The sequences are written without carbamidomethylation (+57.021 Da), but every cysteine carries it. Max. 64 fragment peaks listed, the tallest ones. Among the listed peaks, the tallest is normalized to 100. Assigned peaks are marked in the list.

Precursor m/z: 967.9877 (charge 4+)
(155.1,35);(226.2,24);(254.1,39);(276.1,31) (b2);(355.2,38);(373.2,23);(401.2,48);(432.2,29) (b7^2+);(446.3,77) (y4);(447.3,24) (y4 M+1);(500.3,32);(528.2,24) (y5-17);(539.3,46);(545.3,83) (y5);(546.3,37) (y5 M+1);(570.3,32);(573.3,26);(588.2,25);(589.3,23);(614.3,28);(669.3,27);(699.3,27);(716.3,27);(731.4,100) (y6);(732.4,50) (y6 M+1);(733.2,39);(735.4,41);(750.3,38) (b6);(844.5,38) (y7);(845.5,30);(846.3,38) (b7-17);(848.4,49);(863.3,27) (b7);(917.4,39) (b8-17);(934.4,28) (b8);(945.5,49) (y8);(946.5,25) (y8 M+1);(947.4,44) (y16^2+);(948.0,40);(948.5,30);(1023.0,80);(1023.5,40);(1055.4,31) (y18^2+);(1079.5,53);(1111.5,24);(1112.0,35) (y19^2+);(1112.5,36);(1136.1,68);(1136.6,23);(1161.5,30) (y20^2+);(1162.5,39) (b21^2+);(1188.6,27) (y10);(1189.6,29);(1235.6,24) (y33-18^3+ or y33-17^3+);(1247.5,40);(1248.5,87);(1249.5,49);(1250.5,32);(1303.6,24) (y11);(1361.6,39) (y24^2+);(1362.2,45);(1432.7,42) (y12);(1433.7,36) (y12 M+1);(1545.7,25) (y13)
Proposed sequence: FQMNDNIAITPGVFVITNPNHIEDNETLWVGTIR
Assignment confidence: very high
Elemental formula: C173H266N46O53S | Calculated mass: 3867.9254 Da | Error: -1.0 ppm | Backbone bonds with an ion: 18 of 33 | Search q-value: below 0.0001 | Protein match: Carbohydrate-selective porin OprB (Tery_4465, Q10WC2) | Species: Trichodesmium erythraeum | Observed mass: 3867.922 Da | Order not shown by the fragments: F1-Q2, M3-N6, I9-T10, P11-F14, T17-N18, P19-H21, N25-E26, G31-R34

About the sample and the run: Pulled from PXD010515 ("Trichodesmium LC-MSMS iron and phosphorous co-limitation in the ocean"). The origin of the sample is Trichodesmium erythraeum IMS101. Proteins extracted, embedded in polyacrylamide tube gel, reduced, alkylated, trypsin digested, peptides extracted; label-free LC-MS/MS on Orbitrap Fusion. Experimental condition: strain: IMS101. For digestion, trypsin was used. Note that the instrument was Orbitrap Fusion. Expect fragment mass errors of up to 0.5 m/z.